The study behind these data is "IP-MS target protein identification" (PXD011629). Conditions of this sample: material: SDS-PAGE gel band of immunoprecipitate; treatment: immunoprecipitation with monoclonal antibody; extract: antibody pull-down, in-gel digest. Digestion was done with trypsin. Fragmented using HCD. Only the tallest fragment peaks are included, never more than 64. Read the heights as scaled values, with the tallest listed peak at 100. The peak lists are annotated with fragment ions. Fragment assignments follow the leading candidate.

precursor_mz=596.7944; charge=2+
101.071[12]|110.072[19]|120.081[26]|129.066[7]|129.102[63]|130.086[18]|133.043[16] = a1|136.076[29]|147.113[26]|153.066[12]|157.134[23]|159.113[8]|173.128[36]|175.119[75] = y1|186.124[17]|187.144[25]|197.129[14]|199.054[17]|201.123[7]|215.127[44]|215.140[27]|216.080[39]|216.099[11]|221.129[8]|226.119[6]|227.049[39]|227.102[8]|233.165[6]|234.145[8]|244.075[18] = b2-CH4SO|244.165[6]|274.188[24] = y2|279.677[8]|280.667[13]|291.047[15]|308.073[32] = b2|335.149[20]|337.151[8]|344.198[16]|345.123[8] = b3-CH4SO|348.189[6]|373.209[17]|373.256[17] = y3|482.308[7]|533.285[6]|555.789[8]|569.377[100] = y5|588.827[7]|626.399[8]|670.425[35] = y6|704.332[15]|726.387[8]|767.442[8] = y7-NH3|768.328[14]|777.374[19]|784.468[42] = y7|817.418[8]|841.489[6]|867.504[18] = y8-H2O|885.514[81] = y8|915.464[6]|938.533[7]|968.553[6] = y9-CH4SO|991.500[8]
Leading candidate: C[+57.0215]M[+15.9949]TNTPVVVR (0.99)
Modified residues: carbamidomethylation on C1 and oxidation on M2 | Chemical formula: C48H85N15O16S2 | Mass error: +0.2 ppm | Intensity explained: 38% | Cleavages seen: 7 of 9 | Measured neutral mass: 1191.574 Da